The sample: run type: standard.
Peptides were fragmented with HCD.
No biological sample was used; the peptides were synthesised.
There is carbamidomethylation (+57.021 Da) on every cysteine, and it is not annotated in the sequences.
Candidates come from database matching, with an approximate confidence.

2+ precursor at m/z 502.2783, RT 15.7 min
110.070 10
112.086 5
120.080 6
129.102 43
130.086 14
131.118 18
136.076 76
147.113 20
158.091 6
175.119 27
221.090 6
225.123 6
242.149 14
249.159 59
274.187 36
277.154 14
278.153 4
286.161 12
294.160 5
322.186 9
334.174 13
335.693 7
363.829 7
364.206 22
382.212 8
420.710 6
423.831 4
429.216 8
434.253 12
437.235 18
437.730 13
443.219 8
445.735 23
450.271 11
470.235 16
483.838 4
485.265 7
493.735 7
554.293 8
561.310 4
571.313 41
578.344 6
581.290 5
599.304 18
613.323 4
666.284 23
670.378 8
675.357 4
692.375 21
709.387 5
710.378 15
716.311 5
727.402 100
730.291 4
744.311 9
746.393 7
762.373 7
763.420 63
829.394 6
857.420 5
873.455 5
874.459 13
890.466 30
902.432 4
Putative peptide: LYGVHRMK 99%
Elemental formula: C45H74N14O10S; Mass error: -1.3 ppm; Matched intensity: 54%; Cleavages seen: 7 of 7
Fragment ions:
* 727.402 = y6
* 136.076 = imm Y
* 249.159 = a2
* 129.102 = y1-H2O
* 571.313 = y4
* 890.466 = y7
* 445.735 = y7^2
* 364.206 = y6^2
* 147.113 = y1
* 710.378 = y6-NH3
* 277.154 = b2
* 130.086 = y1-NH3
* 334.174 = b3
* 286.161 = y4^2
* 434.253 = y3
* 110.070 = imm H
* 670.378 = y5
* 335.693 = y5^2
* 420.710 = b7-NH3^2
* 221.090 = int YG
* 112.086 = imm R-NH3
* 278.153 = y2